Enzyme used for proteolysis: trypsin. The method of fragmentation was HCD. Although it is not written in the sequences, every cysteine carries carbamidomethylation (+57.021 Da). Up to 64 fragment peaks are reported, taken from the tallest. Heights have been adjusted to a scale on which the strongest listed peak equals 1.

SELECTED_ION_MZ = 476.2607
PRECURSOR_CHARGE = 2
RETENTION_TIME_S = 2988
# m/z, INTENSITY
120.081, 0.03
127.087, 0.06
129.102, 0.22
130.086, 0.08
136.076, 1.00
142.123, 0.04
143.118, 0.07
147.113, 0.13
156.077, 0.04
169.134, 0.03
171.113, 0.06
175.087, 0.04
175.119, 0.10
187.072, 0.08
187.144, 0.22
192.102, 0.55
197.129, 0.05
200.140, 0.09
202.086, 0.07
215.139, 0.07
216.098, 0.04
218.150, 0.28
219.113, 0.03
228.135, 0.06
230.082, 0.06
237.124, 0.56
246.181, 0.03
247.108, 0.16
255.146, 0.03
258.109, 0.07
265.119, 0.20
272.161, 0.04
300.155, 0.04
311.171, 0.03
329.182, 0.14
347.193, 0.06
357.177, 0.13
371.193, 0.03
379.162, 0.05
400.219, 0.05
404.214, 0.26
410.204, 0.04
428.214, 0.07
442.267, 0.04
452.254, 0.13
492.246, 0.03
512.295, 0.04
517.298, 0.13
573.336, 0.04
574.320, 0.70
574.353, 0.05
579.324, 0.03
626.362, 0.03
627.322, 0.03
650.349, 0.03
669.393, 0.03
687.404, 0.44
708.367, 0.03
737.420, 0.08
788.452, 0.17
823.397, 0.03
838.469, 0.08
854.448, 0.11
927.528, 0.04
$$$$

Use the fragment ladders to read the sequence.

Precursor neutral mass is 950.507 Da (m/z 476.2607, charge state 2+).

The y series is read from the C-terminus and starts from water plus a proton (19.018):
y1 147.113: +128.095 = K
y2 218.150: +71.037 = A
y3 347.193: +129.043 = possibly E
y4 404.214: +57.021 = G
y5 517.298: +113.084 = L/I
y6 574.320: +57.022 = G
y7 687.404: +113.084 = L/I
y8 788.452: +101.048 = T
How far from the last y ion to MH+? 163.06 = Y

From these steps alone: YTLGLG<gap 129.043>AK. I and L are not distinguished.

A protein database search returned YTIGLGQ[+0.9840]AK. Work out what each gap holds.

129.043 = Q[+0.9840] (calculated 129.043)
Whole peptide: calculated 950.507 Da, measured 950.507.

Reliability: almost certain, 99%
Explained peaks: {"Imm-Y": 136.08, "y6": 574.32, "a2": 237.12, "y7": 687.40, "y2": 218.15, "y4": 404.21, "internal-TI-CO": 187.14, "y1-H2O": 129.10, "b2": 265.12, "y8": 788.45, "b2-H2O": 247.11, "y3-H2O": 329.18, "y1": 147.11, "internal-GLGQ[+0.9840]": 357.18, "y5": 517.30, "y2-H2O": 200.14, "y1-NH3": 130.09, "internal-GQ[+0.9840]": 187.07, "internal-TI": 215.14, "internal-GQ[+0.9840]A": 258.11, "internal-IG-CO": 143.12, "internal-IG": 171.11, "internal-GLG": 228.14, "y3": 347.19, "internal-TI-H2O": 197.13, "internal-TIG": 272.16, "internal-LGQ[+0.9840]": 300.16, "internal-LGQ[+0.9840]A": 371.19}